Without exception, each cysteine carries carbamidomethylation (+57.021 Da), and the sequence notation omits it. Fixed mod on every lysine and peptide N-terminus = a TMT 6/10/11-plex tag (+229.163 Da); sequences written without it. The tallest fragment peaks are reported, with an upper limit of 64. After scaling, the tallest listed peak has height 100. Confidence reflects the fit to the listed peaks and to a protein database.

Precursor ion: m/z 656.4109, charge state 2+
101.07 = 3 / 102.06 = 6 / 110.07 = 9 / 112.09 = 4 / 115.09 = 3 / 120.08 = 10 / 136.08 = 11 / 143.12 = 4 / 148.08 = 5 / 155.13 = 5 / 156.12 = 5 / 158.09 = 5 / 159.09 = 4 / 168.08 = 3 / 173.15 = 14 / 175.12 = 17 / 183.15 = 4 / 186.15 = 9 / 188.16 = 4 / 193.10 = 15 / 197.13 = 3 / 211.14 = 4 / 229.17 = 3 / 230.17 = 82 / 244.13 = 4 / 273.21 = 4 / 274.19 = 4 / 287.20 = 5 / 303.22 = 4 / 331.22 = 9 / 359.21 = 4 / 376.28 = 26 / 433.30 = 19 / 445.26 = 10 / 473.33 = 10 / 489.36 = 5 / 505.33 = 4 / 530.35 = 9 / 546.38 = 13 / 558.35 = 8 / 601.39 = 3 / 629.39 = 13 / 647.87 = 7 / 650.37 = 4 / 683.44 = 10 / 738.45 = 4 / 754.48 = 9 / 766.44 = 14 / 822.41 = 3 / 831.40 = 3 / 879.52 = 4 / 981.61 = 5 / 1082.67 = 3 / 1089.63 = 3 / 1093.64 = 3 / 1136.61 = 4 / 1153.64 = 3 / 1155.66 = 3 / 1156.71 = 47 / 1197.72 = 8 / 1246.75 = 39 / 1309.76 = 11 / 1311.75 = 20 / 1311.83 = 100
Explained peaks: 376.28 y1, 433.30 y2, 546.38 y3, 683.44 y4, 754.48 y5, 981.61 y8, 331.22 b1, 445.26 b3, 558.35 b4, 629.39 b5, 766.44 b6, 879.52 b7, 303.22 a1, 530.35 a4, 601.39 a5, 738.45 a6, 110.07 H immonium, 230.17 whole tag
Possible identities: {"TGGIAHLGK": "99%"}
Modified residues: only the fixed ones | Elemental formula: C53[13C]8H104N14[15N]2O15 | Precursor mass error: -0.3 ppm | Bonds covered: 7 of 8 | Protein: ABC-type transporter, periplasmic component: HAAT family (livK2, Q0K7B6) | Residues: 59-67 | Taxon: Cupriavidus necator | Neutral mass: 1310.807 Da | Termini: one end was not made by the enzyme | Stretches of unproven order: none

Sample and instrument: This one is from Cupriavidus necator H16. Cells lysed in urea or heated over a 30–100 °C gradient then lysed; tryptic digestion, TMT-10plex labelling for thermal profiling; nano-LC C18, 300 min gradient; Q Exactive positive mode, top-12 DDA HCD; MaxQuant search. Conditions of this sample: strain: H16; material: cells. enzyme=trypsin. The instrument used was Q Exactive. Fragment m/z values are singly charged equivalents where a charge could be assigned, and as recorded otherwise.